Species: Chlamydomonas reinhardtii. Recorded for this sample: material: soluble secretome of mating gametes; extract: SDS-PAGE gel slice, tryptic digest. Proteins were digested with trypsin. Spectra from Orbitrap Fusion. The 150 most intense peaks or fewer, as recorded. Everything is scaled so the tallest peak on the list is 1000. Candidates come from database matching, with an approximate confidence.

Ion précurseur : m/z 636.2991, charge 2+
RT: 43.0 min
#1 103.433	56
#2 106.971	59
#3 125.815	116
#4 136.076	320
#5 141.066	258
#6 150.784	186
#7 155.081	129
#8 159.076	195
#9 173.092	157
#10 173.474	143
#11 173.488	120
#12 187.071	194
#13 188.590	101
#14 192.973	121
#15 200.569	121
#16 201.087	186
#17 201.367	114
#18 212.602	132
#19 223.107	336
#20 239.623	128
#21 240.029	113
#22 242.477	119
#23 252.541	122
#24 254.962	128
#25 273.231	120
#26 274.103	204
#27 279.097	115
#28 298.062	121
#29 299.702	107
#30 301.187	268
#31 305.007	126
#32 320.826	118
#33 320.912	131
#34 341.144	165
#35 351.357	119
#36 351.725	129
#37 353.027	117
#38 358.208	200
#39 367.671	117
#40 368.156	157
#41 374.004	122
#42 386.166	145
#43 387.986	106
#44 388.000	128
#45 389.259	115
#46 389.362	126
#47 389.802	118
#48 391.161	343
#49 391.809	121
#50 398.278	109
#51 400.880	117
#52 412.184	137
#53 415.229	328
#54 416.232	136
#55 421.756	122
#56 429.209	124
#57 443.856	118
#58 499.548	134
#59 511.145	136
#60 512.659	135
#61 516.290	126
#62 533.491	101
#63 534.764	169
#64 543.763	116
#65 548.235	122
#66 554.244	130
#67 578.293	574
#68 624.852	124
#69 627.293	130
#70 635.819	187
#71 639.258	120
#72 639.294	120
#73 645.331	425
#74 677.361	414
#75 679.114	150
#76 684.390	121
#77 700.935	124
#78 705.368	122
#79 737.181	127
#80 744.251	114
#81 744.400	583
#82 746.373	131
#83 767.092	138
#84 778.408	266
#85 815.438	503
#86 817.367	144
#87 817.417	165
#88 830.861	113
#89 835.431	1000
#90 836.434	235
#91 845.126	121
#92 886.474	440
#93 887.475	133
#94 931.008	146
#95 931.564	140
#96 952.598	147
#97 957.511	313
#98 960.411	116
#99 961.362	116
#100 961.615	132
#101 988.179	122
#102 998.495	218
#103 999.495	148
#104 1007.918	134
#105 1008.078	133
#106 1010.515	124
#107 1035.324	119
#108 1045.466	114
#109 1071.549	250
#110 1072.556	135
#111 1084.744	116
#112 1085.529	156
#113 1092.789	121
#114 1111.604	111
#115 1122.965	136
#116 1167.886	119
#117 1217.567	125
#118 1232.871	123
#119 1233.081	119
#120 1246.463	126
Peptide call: ADSYGTVYGGPGK - secure, 99%
PTMs: none; Molecular formula: C56H82N14O20; Monoisotopic mass: 1270.5830 Da; Share of listed intensity explained: 25%; Backbone bonds with an ion: 9 of 12; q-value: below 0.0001; Protein: Gelsolin-like domain-containing protein (CHLRE_12g555550v5, A0A2K3D5U6); Neutral mass: 1270.584 Da
Fragment annotation:
y3: 301.187
y4: 358.208
y5: 415.229
y6: 578.293
y7: 677.361
y8: 778.408
y9: 835.431
y10: 998.495
y11: 1085.529
b2: 187.071
b3: 274.103
y9-H2O: 817.417
a2: 159.076
prec-H2O^2: 627.293
imm Y: 136.076
y5+i: 416.232
y9+i: 836.434
y10+i: 999.495